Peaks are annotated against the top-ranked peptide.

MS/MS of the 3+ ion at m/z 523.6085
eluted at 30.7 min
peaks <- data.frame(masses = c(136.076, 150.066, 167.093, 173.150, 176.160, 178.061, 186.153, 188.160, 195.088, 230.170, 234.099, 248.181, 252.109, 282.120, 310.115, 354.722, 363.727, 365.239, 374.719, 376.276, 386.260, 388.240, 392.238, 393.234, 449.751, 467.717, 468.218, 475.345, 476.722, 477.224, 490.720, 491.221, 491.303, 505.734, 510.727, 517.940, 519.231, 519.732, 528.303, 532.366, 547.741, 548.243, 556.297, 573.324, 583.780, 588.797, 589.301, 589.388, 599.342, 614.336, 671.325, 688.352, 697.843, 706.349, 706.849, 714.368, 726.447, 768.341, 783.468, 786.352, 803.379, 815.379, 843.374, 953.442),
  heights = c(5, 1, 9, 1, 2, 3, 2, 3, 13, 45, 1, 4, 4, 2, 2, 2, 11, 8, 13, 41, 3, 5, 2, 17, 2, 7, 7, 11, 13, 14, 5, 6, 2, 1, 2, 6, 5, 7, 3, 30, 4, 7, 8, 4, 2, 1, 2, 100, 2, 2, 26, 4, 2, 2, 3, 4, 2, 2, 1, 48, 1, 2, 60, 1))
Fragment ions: imm(Y) (136.076); internal GH-CO (167.093); internal GH (195.088); whole tag (230.170); internal GHG (252.109); internal DGH (310.115); y5^2+ (363.727); a1 (365.239); y1 (376.276); y6^2+ (392.238); b1 (393.234); y7^2+ (449.751); y2 (475.345); b6^2+ (490.720); b6^2+ 13C (491.221); b7^2+ (519.231); a2 (528.303); y3 (532.366); b8^2+ (547.741); b2 (556.297); y9^2+ (588.797); y4 (589.388); b3 (671.325); y5 (726.447); b4-H2O (768.341); y6 (783.468); b4 (786.352); a5 (815.379); b5 (843.374)
Possible identities:
#1 [TMT6plex]-YYDDGHGGVK[TMT6plex]: almost certain
Molecular formula: C65[13C]8H107N15[15N]2O21 | Precursor mass error: +0.0 ppm | Backbone bonds with an ion: 9 of 9 | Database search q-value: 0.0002 | Protein's organism: Drosophila melanogaster

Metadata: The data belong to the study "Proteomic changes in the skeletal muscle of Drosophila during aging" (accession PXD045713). Species of origin: Drosophila melanogaster. The digesting enzyme was trypsin. MS instrument: Orbitrap Fusion | fragmentation: HCD.